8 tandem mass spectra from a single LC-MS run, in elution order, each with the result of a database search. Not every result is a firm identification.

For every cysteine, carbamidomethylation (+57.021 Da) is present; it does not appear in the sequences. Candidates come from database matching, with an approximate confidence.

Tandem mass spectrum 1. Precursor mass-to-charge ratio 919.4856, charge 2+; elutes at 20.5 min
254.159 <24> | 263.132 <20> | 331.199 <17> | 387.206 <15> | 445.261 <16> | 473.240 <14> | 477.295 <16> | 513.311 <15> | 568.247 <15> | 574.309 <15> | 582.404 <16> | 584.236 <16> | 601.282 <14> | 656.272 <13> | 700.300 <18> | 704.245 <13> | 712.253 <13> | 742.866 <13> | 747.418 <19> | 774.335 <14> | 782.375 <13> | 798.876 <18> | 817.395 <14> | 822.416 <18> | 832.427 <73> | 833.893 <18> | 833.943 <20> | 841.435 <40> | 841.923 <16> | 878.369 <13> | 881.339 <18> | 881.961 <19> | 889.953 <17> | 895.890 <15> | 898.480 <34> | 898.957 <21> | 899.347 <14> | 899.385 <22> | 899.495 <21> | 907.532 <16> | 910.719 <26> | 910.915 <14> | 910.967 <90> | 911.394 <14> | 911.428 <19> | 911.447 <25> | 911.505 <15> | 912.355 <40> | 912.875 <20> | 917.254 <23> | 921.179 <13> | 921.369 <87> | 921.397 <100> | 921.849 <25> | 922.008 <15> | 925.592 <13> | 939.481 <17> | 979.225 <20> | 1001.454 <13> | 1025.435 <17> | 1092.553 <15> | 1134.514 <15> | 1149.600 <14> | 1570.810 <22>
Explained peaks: {"y3+ +NRR": 445.26, "y4+ +E": 574.31, "y6+ +NE": 817.40, "y14++": 841.44, "b8+": 907.53, "b14++": 832.43, "b4-H2O+": 477.30, "precursor-NH3++": 910.97}
Proposed peptides:
- RLQPIGLENNEENRR	probable
Order not shown by the fragments: L2-E8, N10-E11, N13-R14

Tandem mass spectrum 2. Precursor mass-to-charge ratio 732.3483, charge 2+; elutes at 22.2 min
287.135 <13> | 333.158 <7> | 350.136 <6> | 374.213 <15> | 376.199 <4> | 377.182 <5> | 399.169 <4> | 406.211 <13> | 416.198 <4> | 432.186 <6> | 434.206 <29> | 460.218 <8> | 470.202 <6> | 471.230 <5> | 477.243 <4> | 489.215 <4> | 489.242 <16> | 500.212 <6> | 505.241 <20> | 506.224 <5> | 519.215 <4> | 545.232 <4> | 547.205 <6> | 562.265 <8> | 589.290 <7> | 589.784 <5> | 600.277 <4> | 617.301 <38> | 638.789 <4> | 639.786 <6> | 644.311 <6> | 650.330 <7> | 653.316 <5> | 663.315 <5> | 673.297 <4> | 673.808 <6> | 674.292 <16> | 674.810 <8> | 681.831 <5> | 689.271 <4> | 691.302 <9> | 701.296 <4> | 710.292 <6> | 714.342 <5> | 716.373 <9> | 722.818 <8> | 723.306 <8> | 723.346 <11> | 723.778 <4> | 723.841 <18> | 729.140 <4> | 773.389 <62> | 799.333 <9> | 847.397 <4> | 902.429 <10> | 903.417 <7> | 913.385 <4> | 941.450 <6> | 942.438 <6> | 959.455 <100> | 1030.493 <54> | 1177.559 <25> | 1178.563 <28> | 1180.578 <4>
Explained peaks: {"y3+ +QAR": 374.21, "y8+": 902.43, "y9+ +G": 959.46, "y10+ +A": 1030.49, "y11+ +F": 1177.56, "y11++": 589.29, "y12++ +Q": 653.32, "y13++ +G": 681.83, "b3+ +TGQ": 287.14, "b4+ +F": 434.21, "b5+ +A": 505.24, "b6+ +G": 562.27, "y9-H2O+": 941.45, "y9-NH3+": 942.44, "y9-H2O++": 471.23, "y12-H2O++": 644.31, "b4-H2O+": 416.20, "b6-NH3+": 545.23, "a4+": 406.21, "a5+": 477.24, "precursor-H2O++": 723.35, "precursor-NH3++": 723.84, "int GQF": 333.16, "y11+ isotope": 1178.56}
Proposed peptides:
- TGQFAGDGVQEQAR	secure
Order not shown by the fragments: D7-E11, Q12-R14

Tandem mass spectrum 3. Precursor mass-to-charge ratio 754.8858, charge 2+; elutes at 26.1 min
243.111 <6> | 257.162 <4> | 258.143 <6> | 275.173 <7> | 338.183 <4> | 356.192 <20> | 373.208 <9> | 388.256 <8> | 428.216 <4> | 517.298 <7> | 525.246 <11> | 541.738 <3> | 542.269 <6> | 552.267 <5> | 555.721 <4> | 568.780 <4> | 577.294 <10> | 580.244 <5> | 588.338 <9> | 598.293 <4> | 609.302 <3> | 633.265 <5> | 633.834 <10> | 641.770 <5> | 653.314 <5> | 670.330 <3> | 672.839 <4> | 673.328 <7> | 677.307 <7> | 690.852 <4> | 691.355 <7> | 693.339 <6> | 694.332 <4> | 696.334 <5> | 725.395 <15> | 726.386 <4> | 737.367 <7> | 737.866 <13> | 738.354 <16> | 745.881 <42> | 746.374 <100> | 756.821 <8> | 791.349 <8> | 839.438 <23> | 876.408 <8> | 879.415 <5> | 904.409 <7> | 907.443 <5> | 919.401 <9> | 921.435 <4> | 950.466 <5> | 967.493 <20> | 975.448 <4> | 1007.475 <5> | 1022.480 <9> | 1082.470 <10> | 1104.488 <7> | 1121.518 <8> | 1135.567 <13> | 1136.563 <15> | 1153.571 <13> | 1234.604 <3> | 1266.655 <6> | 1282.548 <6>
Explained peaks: {"y2+ +QK": 275.17, "y3+ +I": 388.26, "y4+ +E": 517.30, "y5+ +A": 588.34, "y6+ +H": 725.40, "y7+ +N": 839.44, "y8+ +Q": 967.49, "y9+ +W": 1153.57, "y9++": 577.29, "y10+ +L": 1266.66, "y10++": 633.83, "y11++ +N": 690.85, "b2+ +QN": 243.11, "b3+ +L": 356.19, "b4+ +W": 542.27, "b5+ +Q": 670.33, "b7+ +NH": 921.44, "b9+ +AE": 1121.52, "b10+ +I": 1234.60, "y2-H2O+": 257.16, "y2-NH3+": 258.14, "y8-NH3+": 950.47, "y9-H2O+": 1135.57, "y9-NH3+": 1136.56, "y9-NH3++": 568.78, "b3-H2O+": 338.18, "b4-NH3+": 525.25, "b5-NH3+": 653.31, "b7-NH3+": 904.41, "b8-NH3+": 975.45, "b9-NH3+": 1104.49, "b11-H2O++": 672.84, "b11-NH3++": 673.33, "precursor-H2O++": 745.88, "precursor-NH3++": 746.37, "y11++ isotope": 691.36}
Proposed peptides:
- QNLWQNHAEIQK	secure
Source protein: Uncharacterized protein (XAT740_LOCUS35869, A0A815N651)
Order not shown by the fragments: Q11-K12

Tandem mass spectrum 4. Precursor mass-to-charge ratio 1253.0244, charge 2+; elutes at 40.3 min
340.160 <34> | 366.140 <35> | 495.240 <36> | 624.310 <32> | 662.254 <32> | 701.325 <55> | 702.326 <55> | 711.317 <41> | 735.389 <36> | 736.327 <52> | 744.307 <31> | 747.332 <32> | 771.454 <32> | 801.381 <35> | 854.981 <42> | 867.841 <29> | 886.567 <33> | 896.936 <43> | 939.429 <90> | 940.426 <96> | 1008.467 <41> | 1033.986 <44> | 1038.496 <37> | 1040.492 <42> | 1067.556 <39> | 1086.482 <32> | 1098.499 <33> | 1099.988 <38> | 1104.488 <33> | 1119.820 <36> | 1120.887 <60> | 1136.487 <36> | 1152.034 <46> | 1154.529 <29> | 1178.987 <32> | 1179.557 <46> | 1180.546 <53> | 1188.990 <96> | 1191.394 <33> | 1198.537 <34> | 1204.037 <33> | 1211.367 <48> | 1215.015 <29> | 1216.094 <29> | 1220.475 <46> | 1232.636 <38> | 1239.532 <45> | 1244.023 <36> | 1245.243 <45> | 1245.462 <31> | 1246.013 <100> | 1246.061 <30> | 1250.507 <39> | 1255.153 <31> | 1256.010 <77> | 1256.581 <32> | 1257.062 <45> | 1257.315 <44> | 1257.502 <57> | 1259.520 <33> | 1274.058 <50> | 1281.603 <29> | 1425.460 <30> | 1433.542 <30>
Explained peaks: {"y5+": 624.31, "y8+ +PSM": 939.43, "b6+": 701.33, "b3-H2O+": 340.16, "precursor-H2O++": 1244.02, "y8+ isotope": 940.43}
Proposed peptides:
- NDKNQTYDCTYYPSMEGQYK	uncertain

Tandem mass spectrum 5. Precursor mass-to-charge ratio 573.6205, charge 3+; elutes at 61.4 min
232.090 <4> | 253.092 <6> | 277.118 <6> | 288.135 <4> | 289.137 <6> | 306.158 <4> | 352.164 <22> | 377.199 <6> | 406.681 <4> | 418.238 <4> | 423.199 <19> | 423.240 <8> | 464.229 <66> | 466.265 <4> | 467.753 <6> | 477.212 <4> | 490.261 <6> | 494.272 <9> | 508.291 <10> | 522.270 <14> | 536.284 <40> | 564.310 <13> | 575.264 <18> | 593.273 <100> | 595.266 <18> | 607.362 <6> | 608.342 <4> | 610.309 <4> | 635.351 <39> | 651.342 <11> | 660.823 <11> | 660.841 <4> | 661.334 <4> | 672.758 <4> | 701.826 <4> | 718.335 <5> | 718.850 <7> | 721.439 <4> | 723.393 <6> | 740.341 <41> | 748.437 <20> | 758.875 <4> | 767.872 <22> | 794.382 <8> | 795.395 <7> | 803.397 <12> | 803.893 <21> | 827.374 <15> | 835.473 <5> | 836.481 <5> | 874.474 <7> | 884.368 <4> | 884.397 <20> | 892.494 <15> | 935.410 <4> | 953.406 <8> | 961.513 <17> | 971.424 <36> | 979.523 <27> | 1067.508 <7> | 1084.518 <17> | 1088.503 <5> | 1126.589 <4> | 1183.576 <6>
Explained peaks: {"y2+ +MR": 306.16, "y3+ +A": 377.20, "y4+ +S": 464.23, "y5+ +E": 593.27, "y6+ +F": 740.34, "y7+ +S": 827.37, "y8+ +G": 884.40, "y9+ +S": 971.42, "y10+ +L": 1084.52, "y11+ +V": 1183.58, "y12++ +H": 660.82, "y13++ +D": 718.34, "y14++ +V": 767.87, "y15++ +A": 803.40, "b5+": 536.28, "b6+ +V": 635.35, "b7+ +L": 748.44, "b8+ +S": 835.47, "b8++": 418.24, "b9+ +G": 892.49, "b10+ +S": 979.52, "b10++": 490.26, "b11+ +F": 1126.59, "y2-NH3+": 289.14, "y5-H2O+": 575.26, "y5-H2O++": 288.14, "y9-H2O+": 953.41, "y9-H2O++": 477.21, "y14-H2O++": 758.88, "y15-H2O++": 794.38, "b9-H2O+": 874.47, "b10-H2O+": 961.51, "a5+": 508.29, "a6+": 607.36, "int DH": 253.09, "int FE": 277.12, "int VDH": 352.16, "int AVDH": 423.20, "y15++ isotope": 803.89}
Proposed peptides:
- LAVDHVLSGSFESAMR	secure
Order not shown by the fragments: M15-R16

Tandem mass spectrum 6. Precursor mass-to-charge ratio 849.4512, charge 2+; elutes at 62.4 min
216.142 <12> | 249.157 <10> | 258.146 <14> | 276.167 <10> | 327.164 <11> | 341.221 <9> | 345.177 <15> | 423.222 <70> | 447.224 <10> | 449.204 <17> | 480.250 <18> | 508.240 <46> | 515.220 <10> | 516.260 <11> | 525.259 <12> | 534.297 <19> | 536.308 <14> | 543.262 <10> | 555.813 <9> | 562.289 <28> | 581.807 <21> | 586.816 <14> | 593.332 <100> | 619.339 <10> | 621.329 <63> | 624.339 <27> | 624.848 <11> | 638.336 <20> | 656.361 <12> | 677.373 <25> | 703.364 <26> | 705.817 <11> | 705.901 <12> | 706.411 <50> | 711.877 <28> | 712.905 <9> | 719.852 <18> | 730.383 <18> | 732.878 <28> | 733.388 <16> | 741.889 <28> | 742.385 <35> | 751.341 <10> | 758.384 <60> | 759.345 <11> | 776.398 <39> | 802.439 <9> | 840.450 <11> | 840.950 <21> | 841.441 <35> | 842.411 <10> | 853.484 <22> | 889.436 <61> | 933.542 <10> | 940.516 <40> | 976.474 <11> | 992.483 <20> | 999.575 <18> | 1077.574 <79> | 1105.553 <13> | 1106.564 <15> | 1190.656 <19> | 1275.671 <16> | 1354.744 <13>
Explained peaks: {"y3+ +FEK": 423.22, "y4+ +L": 536.31, "y5+ +G": 593.33, "y6+ +I": 706.41, "y7+ +F": 853.48, "y8+ +S": 940.52, "y9+ +H": 1077.57, "y10+ +I": 1190.66, "y11++ +Y": 677.37, "y12++ +E": 741.89, "b3+ +SKE": 345.18, "b4+ +Y": 508.24, "b5+ +I": 621.33, "b6+ +H": 758.38, "b8+ +SF": 992.48, "b9+ +I": 1105.55, "b10++ +G": 581.81, "b11+ +L": 1275.67, "b11++": 638.34, "b12++ +F": 711.88, "b13++ +E": 776.40, "y2-H2O+": 258.15, "y12-H2O++": 732.88, "b3-H2O+": 327.16, "b12-NH3++": 703.36, "precursor-H2O++": 840.45, "precursor-NH3++": 840.95, "int GLFE": 447.22, "int KEYI": 534.30, "y12++ isotope": 742.39, "b9+ isotope": 1106.56}
Proposed peptides:
- SKEYIHSFIGLFEK	secure
Order not shown by the fragments: S1-K2

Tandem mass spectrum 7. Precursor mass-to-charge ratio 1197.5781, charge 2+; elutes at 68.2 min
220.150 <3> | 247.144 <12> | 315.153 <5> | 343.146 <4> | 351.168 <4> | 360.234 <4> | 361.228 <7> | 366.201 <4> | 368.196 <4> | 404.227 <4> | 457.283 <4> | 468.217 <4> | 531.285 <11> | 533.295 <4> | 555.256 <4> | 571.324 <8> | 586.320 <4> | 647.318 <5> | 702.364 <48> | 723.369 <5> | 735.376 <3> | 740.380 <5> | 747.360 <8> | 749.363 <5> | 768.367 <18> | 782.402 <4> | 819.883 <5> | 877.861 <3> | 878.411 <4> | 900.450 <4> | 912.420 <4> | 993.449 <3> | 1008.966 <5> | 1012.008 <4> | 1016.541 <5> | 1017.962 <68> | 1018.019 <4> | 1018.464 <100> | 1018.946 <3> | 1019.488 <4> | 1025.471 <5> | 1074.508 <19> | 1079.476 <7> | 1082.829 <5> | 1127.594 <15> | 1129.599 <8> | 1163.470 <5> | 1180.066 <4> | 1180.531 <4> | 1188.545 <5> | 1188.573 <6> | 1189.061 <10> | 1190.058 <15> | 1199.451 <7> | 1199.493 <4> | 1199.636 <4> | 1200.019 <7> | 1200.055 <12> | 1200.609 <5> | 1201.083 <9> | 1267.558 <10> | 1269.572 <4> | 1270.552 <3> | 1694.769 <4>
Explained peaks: {"y4+": 531.29, "y6+ +SE": 747.36, "y7+ +M": 878.41, "y9+ +SN": 1079.48, "y10+ +T": 1180.53, "y11+ +S": 1267.56, "y16++": 912.42, "y18++ +PN": 1017.96, "y19++ +L": 1074.51, "b2+ +VF": 247.14, "b3+ +L": 360.23, "b4+ +P": 457.28, "b5+ +N": 571.32, "b6+ +M": 702.36, "b8+ +PT": 900.45, "b10+ +NI": 1127.59, "y18-H2O++": 1008.97, "b7-NH3+": 782.40, "precursor-H2O++": 1188.57, "precursor-NH3++": 1189.06, "int PNM": 343.15, "y18++ isotope": 1018.46}
Proposed peptides:
- VFLPNMPTNISTSNMSEQQQK	secure
Order not shown by the fragments: V1-F2, P7-T8, N9-I10, S13-N14, S16-E17, Q18-K21

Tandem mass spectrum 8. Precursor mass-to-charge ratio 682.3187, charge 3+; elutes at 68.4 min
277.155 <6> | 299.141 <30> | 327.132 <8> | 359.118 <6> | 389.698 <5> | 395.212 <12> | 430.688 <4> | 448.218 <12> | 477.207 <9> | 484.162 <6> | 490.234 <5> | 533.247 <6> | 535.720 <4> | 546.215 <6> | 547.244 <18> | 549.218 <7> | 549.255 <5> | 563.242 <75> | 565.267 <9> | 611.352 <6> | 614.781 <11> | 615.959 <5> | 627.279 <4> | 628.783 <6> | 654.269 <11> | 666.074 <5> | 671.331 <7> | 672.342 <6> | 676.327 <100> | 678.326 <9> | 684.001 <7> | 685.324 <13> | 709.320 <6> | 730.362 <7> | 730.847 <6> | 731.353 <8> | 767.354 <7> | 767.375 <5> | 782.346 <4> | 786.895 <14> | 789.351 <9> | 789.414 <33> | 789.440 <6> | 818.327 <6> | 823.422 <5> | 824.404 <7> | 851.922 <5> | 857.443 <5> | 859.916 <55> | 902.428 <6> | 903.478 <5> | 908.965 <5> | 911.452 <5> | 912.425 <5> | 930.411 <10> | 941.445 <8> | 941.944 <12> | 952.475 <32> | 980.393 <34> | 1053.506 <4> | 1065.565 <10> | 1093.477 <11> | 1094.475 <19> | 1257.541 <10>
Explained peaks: {"y4+": 448.22, "y5+ +D": 563.24, "y6+ +I": 676.33, "y7+ +I": 789.41, "y7++": 395.21, "y8+ +Y": 952.48, "y9+ +I": 1065.57, "y14++": 824.40, "y15++ +A": 859.92, "y16++ +Y": 941.45, "b2+ +YY": 327.13, "b8+": 980.39, "b9+ +I": 1093.48, "b9++": 547.24, "b10++ +Y": 628.78, "b11++ +I": 685.32, "y5-NH3+": 546.22, "a2+": 299.14, "int IY": 277.16, "int ADCH": 484.16, "y16++ isotope": 941.94}
Proposed peptides:
- YYADCHGIIYIIDSADR	secure
Order not shown by the fragments: D4-I8, S14-R17

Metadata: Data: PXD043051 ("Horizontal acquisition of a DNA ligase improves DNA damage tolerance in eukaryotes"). The biological source of the sample is Adineta vaga. Recorded for this sample: material: whole animal soluble protein extract. Protease used: trypsin. Acquisition was done on timsTOF Pro.